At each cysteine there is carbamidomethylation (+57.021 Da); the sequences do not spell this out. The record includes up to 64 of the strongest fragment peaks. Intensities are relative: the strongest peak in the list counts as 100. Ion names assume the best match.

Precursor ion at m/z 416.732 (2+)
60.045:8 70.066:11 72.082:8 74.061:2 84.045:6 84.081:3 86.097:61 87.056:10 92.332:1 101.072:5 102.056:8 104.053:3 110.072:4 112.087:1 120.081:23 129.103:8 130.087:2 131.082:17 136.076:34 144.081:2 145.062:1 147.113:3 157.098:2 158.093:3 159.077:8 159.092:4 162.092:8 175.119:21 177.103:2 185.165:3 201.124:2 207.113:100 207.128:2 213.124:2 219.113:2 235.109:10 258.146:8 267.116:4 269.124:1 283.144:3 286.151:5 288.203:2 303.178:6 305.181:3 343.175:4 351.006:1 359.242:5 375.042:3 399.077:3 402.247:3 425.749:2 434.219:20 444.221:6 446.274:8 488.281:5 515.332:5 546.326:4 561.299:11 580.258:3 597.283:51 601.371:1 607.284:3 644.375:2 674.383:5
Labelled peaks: {"175.119": "y1", "288.203": "y2", "359.242": "y3", "446.274": "y4", "561.299": "y5", "674.383": "y6", "159.077": "b2", "158.093": "y1-NH3", "60.045": "a1", "131.082": "a2", "86.097": "immonium L/I", "112.087": "immonium R-NH3"}
Suggested sequence: SALDSAIR (almost certain)
Modifications: none | Molecular formula: C34H61N11O13 | Monoisotopic mass: 831.4450 Da | Intensity explained: 26% | Backbone bonds with an ion: 6 of 7 | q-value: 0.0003 | Protein: Protein FAM3C (Fam3c, Q91VU0) | Species: Mus musculus | Measured neutral mass: 831.449 Da | Residues the ladder does not order: S1-A2

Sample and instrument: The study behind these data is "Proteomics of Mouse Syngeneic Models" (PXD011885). Material from Mus musculus was analysed. Experimental condition: strain: RENCA; tumor type: renal cancer; extract: membrane-enriched fraction. Proteolysis was carried out with trypsin. Spectra were recorded on Q Exactive using HCD fragmentation.